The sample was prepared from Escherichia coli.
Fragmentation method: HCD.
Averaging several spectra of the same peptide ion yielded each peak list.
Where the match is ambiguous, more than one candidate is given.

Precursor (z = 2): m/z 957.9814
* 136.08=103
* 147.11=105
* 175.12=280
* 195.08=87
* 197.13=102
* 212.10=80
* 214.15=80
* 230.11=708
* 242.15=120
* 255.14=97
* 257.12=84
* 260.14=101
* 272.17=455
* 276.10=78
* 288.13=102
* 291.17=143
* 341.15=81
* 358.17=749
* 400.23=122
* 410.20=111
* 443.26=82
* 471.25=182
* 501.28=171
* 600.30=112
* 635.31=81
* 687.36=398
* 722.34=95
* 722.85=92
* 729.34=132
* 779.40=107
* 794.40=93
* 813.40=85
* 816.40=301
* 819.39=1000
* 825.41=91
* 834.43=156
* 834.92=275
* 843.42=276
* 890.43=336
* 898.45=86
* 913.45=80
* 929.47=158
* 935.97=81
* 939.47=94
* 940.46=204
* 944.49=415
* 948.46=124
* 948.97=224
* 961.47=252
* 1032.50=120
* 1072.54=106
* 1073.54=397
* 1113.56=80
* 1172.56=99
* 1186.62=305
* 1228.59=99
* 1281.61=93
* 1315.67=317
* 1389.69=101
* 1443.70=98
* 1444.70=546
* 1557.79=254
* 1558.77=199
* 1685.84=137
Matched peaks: 175.12 [y1], 272.17 [y2], 400.23 [y3], 501.28 [y4], 687.36 [y5], 816.40 [y6], 944.49 [y7], 1073.54 [y8], 1186.62 [y9], 1315.67 [y10], 1444.70 [y11], 722.85 [y11++], 1557.79 [y12], 779.40 [y12++], 1685.84 [y13], 843.42 [y13++], 230.11 [b2], 358.17 [b3], 471.25 [b4], 600.30 [b5], 729.34 [b6], 1228.59 [b10], 255.14 [y2-NH3], 834.43 [y13-H2O++], 834.92 [y13-NH3++], 898.45 [y14-H2O++], 212.10 [b2-H2O], 341.15 [b3-NH3], 825.41 [b7-NH3], 813.40 [b13-H2O++], 443.26 [a4], 948.97 [p-H2O++], 214.15 [int QI-CO], 242.15 [int QI], 257.12 [int QQ], 260.14 [int WT-CO], 288.13 [int WT], 1558.77 [y12 iso1]
ID: TQQIEELQ[Deamidated]KEWTQPR (confidence 99%)
Mods: deamidation on Q8
Calculated monoisotopic mass: 1913.9483 Da
From protein: Isocitrate lyase (aceA, P0A9G6)
Stretches of unproven order: T1-Q2